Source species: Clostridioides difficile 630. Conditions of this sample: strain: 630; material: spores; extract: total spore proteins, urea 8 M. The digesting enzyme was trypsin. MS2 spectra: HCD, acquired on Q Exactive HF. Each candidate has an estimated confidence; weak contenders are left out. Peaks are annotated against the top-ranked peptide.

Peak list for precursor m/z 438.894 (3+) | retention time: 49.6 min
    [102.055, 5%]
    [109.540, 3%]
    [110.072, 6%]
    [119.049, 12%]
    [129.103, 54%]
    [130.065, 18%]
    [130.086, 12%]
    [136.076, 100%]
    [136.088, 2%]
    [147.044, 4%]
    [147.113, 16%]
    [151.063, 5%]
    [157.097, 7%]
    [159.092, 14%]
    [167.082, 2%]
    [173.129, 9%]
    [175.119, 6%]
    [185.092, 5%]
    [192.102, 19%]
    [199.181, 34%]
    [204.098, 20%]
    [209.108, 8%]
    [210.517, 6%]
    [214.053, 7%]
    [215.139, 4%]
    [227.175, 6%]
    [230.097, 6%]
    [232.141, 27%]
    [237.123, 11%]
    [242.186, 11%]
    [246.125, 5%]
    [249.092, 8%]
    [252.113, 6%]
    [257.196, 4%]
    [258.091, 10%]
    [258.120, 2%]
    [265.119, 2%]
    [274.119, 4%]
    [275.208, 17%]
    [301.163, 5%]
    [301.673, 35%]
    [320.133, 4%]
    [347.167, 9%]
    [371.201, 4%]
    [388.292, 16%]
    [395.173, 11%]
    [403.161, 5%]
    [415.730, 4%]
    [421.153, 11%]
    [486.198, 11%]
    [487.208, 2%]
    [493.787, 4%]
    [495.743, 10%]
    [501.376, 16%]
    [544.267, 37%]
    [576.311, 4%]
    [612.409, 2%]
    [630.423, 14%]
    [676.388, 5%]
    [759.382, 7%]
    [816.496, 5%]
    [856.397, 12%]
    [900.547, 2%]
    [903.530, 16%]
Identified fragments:
Imm-E: 102.055
y1-H2O: 129.103
y1-NH3: 130.086
Imm-Y: 136.076
y1: 147.113
Imm-W: 159.092
a2: 237.123
y2-H2O: 257.196
b2: 265.119
y2: 275.208
y3: 388.292
int. SWE: 403.161
int. M[Oxidation]SW: 421.153
y4: 501.376
y9++: 576.311
y5-H2O: 612.409
y5: 630.423
y6: 816.496
y7: 903.530
Top hit: YTM[Oxidation]SWEILKK
Estimated confidence: 90%
Modifications: oxidation on M3; Matched intensity: 43%; Backbone bonds with an ion: 9 of 9; Protein's organism: Clostridioides difficile; Neutral mass: 1313.660 Da; Order not shown by the fragments: none